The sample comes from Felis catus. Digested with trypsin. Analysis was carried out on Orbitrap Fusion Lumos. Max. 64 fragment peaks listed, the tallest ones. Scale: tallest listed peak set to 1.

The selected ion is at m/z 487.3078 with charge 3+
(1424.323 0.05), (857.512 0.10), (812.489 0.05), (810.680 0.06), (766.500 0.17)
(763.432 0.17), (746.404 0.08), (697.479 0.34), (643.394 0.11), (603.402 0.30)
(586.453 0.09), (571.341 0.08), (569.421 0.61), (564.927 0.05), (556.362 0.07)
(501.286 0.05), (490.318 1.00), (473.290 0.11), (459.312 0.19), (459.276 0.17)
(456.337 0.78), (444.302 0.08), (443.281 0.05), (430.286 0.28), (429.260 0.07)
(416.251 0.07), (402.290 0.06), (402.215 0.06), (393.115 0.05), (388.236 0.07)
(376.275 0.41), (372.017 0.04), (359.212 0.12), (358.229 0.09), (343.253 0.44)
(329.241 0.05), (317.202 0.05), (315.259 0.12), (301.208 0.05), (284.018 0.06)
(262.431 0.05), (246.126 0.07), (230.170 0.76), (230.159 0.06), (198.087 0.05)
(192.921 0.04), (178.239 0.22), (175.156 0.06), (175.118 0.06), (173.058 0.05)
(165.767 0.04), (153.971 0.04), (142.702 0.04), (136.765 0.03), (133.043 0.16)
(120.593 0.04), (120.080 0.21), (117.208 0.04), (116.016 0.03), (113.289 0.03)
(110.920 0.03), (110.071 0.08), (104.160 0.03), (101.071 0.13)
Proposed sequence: (tmt)-IILQC(cam)LNK(tmt)
Confidence in the match: confident
Theoretical neutral mass: 1458.8998 Da | Precursor mass error: +1.2 ppm | Explained intensity: 60% | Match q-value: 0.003 | From protein: NADH dehydrogenase [ubiquinone] iron-sulfur protein 2, mitochondrial (NDUFS2, A0ABI7XYQ6) | Organism: Felis catus | Order not fixed by the main ion series: none
Peak annotations: 101.071 is Imm-Q; 133.043 is Imm-C(cam); 230.170 is whole tag; 315.259 is a1; 343.253 is b1; 376.275 is y1; 456.337 is b2; 473.290 is y2-NH3; 490.318 is y2; 569.421 is b3; 603.402 is y3; 697.479 is b4; 746.404 is y4-NH3; 763.432 is y4; 857.512 is b5